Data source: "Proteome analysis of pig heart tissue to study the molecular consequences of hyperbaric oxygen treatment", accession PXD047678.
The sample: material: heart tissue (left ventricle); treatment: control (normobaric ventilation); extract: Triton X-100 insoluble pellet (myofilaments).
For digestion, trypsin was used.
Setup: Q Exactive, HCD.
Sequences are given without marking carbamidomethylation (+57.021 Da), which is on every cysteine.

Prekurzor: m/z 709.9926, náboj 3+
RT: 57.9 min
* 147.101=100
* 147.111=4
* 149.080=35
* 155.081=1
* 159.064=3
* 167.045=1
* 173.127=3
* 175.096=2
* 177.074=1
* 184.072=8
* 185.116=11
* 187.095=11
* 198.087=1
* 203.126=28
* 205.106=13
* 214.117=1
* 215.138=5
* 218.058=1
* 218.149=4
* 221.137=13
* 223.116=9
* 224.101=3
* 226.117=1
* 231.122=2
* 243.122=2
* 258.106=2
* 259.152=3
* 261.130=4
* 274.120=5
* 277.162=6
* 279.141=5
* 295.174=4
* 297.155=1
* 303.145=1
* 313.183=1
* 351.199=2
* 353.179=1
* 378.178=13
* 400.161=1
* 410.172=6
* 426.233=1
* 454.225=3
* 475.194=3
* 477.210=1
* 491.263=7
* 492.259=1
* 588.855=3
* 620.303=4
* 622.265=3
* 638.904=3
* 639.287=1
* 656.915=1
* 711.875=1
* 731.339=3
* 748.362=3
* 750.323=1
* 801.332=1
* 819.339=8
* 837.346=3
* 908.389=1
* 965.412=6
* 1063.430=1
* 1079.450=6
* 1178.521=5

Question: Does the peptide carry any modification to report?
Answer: No modifications to list.

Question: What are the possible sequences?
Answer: LCGSGFQSIVNGCQEICAK
Reliability: firm, 99%

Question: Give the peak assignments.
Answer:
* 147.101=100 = n/a
* 147.111=4 = y1
* 149.080=35 = n/a
* 155.081=1 = n/a
* 159.064=3 = n/a
* 167.045=1 = n/a
* 173.127=3 = n/a
* 175.096=2 = n/a
* 177.074=1 = n/a
* 184.072=8 = n/a
* 185.116=11 = n/a
* 187.095=11 = n/a
* 198.087=1 = n/a
* 203.126=28 = n/a
* 205.106=13 = n/a
* 214.117=1 = n/a
* 215.138=5 = n/a
* 218.058=1 = n/a
* 218.149=4 = y2
* 221.137=13 = n/a
* 223.116=9 = n/a
* 224.101=3 = n/a
* 226.117=1 = n/a
* 231.122=2 = n/a
* 243.122=2 = n/a
* 258.106=2 = n/a
* 259.152=3 = n/a
* 261.130=4 = n/a
* 274.120=5 = b2
* 277.162=6 = n/a
* 279.141=5 = n/a
* 295.174=4 = n/a
* 297.155=1 = n/a
* 303.145=1 = a3
* 313.183=1 = n/a
* 351.199=2 = n/a
* 353.179=1 = n/a
* 378.178=13 = y3
* 400.161=1 = b4-18
* 410.172=6 = n/a
* 426.233=1 = n/a
* 454.225=3 = n/a
* 475.194=3 = b5
* 477.210=1 = n/a
* 491.263=7 = y4
* 492.259=1 = n/a
* 588.855=3 = n/a
* 620.303=4 = y5
* 622.265=3 = b6
* 638.904=3 = n/a
* 639.287=1 = n/a
* 656.915=1 = n/a
* 711.875=1 = n/a
* 731.339=3 = y6-17
* 748.362=3 = y6
* 750.323=1 = b7
* 801.332=1 = n/a
* 819.339=8 = b8-18
* 837.346=3 = b8
* 908.389=1 = y7
* 965.412=6 = y8
* 1063.430=1 = n/a
* 1079.450=6 = y9
* 1178.521=5 = y10

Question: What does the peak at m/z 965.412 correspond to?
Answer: Ion y8 is the peak at m/z 965.412: the last 8 residues (GCQEICAK), charge 1+.

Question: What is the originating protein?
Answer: Acetyl-CoA acyltransferase 2 (ACAA2, A0A8D0NUH5), residues 91 to 109.

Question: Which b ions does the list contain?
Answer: b2, b5, b6, b7 and b8.